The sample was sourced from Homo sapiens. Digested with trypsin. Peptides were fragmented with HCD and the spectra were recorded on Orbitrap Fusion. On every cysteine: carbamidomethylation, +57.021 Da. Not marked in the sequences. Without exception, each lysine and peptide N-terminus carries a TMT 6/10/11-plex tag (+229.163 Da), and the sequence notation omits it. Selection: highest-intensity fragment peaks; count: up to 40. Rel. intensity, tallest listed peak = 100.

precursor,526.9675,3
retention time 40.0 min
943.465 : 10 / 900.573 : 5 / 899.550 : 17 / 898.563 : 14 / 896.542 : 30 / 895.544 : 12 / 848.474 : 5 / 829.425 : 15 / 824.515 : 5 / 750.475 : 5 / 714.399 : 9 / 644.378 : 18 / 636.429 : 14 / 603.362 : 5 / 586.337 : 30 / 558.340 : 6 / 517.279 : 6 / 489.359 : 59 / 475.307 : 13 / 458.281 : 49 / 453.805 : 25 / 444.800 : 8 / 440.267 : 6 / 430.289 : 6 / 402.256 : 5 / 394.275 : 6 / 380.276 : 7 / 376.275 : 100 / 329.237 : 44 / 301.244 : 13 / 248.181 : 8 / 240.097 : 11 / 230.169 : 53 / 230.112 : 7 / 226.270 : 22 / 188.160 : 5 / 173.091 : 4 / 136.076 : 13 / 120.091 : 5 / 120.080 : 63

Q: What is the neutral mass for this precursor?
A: Computed: 1577.881 Da. Method: (m/z − 1.00728) × 3.

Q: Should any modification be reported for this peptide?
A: No, none to report.

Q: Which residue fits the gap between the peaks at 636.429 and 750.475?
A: The spacing comes out at 114.046. That corresponds to asparagine (N), residue mass 114.043.

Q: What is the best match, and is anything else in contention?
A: {"VEQQDNFLK": "99%"}

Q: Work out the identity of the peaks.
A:
- 376.275: y1
- 489.359: y2
- 636.429: y3
- 750.475: y4
- 329.237: b1
- 458.281: b2
- 586.337: b3
- 714.399: b4
- 829.425: b5
- 943.465: b6
- 848.474: y5-NH3
- 440.267: b2-H2O
- 301.244: a1
- 430.289: a2
- 558.340: a3
- 120.080: F immonium
- 230.169: intact tag

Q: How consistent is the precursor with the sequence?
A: theoretical_mz=526.9679; error=-0.8 ppm.

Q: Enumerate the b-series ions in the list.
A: b1, b2, b3, b4, b5 and b6.

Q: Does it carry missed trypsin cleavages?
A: No missed sites.

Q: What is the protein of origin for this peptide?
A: mRNA export factor GLE1 (GLE1, Q53GS7), residues 560 to 568.